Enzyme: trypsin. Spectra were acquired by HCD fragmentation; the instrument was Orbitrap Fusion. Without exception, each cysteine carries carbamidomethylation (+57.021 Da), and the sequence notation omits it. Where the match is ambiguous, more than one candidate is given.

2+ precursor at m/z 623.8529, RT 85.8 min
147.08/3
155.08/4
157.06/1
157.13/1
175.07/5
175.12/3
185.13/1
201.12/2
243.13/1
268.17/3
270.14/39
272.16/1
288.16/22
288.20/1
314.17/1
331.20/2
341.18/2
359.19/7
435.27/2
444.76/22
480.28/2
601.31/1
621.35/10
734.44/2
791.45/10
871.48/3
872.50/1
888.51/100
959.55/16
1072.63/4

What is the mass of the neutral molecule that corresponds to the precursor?
The expression (m/z − 1.00728) × 2 evaluates to 1245.691 Da.

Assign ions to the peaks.
y7 (888.51) | b3-H2O (270.14) | b3 (288.16) | y7^2 (444.76) | y8 (959.55) | y6 (791.45) | y4 (621.35) | b4 (359.19) | b2 (175.07) | internal PG (155.08) | y9 (1072.63) | y1 (175.12) | y7-NH3 (871.48) | internal PGI (268.17) | a2 (147.08) | y5 (734.44) | y3 (435.27) | internal SL (201.12) | y8^2 (480.28) | b4-H2O (341.18) | a4 (331.20) | internal LA (185.13) | b2-H2O (157.06) | internal PGIWF (601.31) | internal SLA (272.16) | y2 (288.20) | internal LA-CO (157.13)

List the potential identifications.
SSLAPGIWFLR, near certain, 99%

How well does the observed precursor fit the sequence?
The calculated value is m/z 623.8508, and the resulting error is +3.4 ppm.

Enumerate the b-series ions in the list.
b2, b3 and b4.

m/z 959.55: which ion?
m/z 959.55: y8, the last 8 residues (APGIWFLR), charge 1+.

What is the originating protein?
Glucose-6-phosphate exchanger SLC37A2 (Slc37a2, A0ABK0LNH3), residues 3 to 13.